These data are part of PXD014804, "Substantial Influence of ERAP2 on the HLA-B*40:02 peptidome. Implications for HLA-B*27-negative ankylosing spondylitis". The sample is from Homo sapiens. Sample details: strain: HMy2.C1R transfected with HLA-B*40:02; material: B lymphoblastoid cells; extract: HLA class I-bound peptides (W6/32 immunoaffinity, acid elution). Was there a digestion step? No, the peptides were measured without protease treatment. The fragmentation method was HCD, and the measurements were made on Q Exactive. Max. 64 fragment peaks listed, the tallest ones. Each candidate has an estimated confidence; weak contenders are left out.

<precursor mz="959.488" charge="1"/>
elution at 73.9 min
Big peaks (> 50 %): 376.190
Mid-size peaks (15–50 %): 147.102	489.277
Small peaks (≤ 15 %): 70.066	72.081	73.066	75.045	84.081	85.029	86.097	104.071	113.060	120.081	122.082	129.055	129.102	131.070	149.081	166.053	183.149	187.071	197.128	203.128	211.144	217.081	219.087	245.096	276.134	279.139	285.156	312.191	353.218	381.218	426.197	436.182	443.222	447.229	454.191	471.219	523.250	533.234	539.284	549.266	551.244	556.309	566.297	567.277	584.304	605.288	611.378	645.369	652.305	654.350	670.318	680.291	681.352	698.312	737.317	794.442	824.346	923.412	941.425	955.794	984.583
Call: GEGNILPIM[Oxidation]
Match confidence: 99%
Elemental formula: C41H70N10O14S | Calculated monoisotopic mass: 958.4794 Da | Backbone bonds with an ion: 5 of 8 | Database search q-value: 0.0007 | From protein: Peroxisomal biogenesis factor 19 (PEX19, P40855) | Position in protein: 167-175
Fragment annotation:
* 70.07 = immonium P
* 86.10 = immonium L/I
* 166.05 = y1
* 183.15 = int. LP-28
* 187.07 = b2
* 211.14 = int. LP
* 279.14 = y2
* 285.16 = int. GNI
* 312.19 = y3-64
* 376.19 = y3
* 443.22 = a5
* 454.19 = b5-17
* 471.22 = b5
* 489.28 = y4
* 556.31 = a6
* 566.30 = b6-18
* 567.28 = b6-17
* 584.30 = b6
* 681.35 = b7
* 794.44 = b8